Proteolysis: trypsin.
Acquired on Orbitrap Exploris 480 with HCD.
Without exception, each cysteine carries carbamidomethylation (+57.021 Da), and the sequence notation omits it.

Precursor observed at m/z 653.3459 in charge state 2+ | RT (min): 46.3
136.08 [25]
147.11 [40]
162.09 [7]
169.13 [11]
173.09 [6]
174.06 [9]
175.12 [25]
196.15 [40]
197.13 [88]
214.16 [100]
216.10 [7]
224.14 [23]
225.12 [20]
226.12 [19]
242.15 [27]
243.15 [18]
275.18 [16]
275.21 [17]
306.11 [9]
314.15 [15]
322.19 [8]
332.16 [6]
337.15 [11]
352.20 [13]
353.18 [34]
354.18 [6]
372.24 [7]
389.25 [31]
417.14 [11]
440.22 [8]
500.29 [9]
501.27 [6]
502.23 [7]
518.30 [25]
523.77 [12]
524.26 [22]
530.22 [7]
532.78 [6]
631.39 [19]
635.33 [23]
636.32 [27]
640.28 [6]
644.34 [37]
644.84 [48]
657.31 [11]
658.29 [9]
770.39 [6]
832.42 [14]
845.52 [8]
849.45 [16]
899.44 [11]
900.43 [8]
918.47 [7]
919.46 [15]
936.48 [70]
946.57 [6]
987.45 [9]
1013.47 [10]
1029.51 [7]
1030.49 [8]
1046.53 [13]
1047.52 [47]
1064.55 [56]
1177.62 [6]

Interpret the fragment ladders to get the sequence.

The 2+ precursor at m/z 653.3459 corresponds to a neutral mass of 1304.677 Da.

y ions read from the C-terminal end; the starting point is water plus a proton (19.018):
y1 147.11: +128.09 = K
y2 275.21: +128.10 = K
y3 389.25: +114.04 = N
y4 518.30: +129.05 = E
y5 631.39: +113.09 = L/I
y(n) 849.45: +218.06 = a gap consistent with A + M(+15.99), or M + S
y(n) 936.48: +87.03 = S
y(n) 1064.55: +128.07 = Q
y(n) 1177.62: +113.07 = L/I
Remaining mass between the last y ion and MH+: 128.06 = Q

These steps get as far as QLQS[gap 218.06]LENKK, leaving the gaps open. L = Leu or Ile.

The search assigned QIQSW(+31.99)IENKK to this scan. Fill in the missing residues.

W(+31.99) weighs 218.069, for the gap of 218.06.
Whole peptide: calculated 1304.672 Da, measured 1304.677.

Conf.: 0.90
Fragment matches:
214.16  a2
936.48  y7
1064.55  y8
644.84  precursor-NH3 2+
1047.52  y8-NH3
147.11  y1
644.34  precursor-H2O 2+
353.18  b3-NH3
389.25  y3
242.15  b2
518.30  y4
224.14  b2-H2O
524.26  y8-NH3 2+
225.12  b2-NH3
631.39  y5
243.15  internal NK
275.21  y2
849.45  y6
919.46  y7-NH3
832.42  y6-NH3
1046.53  y8-H2O
352.20  b3-H2O
523.77  y8-H2O 2+
899.44  b7-H2O
657.31  b5-H2O
1013.47  b8-H2O
500.29  y4-H2O
306.11  internal SW(+31.99)
658.29  b5-NH3
440.22  b4-NH3
918.47  y7-H2O
216.10  internal QS
770.39  b6-H2O
1177.62  y9
501.27  y4-NH3
332.16  internal W(+31.99)I
532.78  y8 2+